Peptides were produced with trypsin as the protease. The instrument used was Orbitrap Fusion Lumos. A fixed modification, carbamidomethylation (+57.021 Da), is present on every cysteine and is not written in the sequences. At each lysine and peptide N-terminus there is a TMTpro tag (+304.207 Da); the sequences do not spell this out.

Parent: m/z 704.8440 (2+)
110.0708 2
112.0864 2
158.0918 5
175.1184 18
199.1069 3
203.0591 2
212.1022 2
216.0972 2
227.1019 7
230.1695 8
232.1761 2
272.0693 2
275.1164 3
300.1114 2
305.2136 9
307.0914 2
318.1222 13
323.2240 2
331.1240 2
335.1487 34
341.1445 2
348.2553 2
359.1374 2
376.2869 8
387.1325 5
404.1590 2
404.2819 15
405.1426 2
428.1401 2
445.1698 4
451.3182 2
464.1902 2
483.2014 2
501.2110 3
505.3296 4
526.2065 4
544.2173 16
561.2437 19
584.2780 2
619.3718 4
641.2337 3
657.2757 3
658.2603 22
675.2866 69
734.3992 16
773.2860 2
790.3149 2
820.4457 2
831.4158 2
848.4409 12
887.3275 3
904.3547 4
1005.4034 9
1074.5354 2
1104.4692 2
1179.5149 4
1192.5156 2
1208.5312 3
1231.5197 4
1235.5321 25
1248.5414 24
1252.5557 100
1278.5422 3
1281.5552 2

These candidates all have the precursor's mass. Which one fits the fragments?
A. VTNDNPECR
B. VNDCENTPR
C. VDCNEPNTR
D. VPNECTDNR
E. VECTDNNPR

Best fit: A
How many b and y ions does each candidate match? 14 for A, 3 for B, 3 for C, 3 for D and 3 for E.

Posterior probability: 0.99
Annotation: 112.0864: Imm-R-NH3, 158.0918: y1-NH3, 175.1184: y1, 199.1069: internal-PE-CO, 212.1022: internal-NP, 216.0972: internal-TN, 227.1019: internal-PE, 305.2136: intact tag, 318.1222: y2-NH3, 331.1240: internal-TND, 335.1487: y2, 341.1445: internal-NPE, 376.2869: a1, 387.1325: internal-PEC, 404.2819: b1, 445.1698: internal-TNDN, 464.1902: y3, 505.3296: b2, 544.2173: y4-NH3, 561.2437: y4, 619.3718: b3, 657.2757: y5-H2O, 658.2603: y5-NH3, 675.2866: y5, 734.3992: b4, 773.2860: y6-NH3, 790.3149: y6, 820.4457: a5, 831.4158: b5-NH3, 848.4409: b5, 887.3275: y7-NH3, 904.3547: y7, 1005.4034: y8, 1074.5354: b7